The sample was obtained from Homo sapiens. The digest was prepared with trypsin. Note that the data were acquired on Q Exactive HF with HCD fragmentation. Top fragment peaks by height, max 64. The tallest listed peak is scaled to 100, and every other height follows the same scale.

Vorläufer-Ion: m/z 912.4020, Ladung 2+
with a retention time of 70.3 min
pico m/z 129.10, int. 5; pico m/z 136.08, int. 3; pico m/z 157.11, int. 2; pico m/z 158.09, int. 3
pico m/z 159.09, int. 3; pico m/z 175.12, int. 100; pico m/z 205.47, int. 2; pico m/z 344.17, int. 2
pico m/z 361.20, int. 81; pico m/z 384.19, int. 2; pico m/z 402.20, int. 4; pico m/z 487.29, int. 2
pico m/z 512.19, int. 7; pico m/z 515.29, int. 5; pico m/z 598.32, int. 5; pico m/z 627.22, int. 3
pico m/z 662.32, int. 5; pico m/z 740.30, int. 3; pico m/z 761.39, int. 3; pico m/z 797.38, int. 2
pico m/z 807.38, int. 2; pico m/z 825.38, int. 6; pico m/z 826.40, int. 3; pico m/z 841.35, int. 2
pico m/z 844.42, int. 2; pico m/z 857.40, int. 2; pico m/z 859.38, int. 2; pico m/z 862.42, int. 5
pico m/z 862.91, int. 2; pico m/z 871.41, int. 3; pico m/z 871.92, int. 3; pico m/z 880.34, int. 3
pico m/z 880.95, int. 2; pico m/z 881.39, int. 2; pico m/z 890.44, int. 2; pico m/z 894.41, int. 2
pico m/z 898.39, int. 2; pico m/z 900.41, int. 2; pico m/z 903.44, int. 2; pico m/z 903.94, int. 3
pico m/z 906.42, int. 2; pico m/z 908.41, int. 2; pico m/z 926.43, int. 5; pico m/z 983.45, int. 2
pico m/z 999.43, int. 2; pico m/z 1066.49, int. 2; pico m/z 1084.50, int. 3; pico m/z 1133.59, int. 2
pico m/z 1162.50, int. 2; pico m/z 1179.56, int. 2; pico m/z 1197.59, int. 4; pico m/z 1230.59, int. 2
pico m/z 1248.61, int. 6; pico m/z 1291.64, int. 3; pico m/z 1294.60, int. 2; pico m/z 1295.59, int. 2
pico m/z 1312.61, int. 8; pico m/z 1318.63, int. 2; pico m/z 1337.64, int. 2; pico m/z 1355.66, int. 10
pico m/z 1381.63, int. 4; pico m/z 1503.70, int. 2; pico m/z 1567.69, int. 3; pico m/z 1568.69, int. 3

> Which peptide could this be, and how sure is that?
{"KGTDIM[Oxidation]YTGTLDC[Trioxidation]WR": "highly likely"}

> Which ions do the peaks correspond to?
y1	175.12
y2	361.20
b12	1312.61
y3	512.19
b7	825.38
b12-CH4SO	1248.61
b8	926.43
b5	515.29
b6	662.32
b6-CH4SO	598.32
b4	402.20
b11	1197.59
imm Y	136.08
y5	740.30
b10	1084.50
b7-CH4SO	761.39
y4	627.22
imm W	159.09
y1-NH3	158.09
b9	983.45
b12-NH3	1295.59
y8	999.43
b11-H2O	1179.56
b8-H2O	908.41
b11-CH4SO	1133.59
b10-H2O	1066.49
b12-H2O	1294.60
a5	487.29
y6	841.35
y9	1162.50
b4-H2O	384.19
b7-H2O	807.38
y2-NH3	344.17
y1-H2O	157.11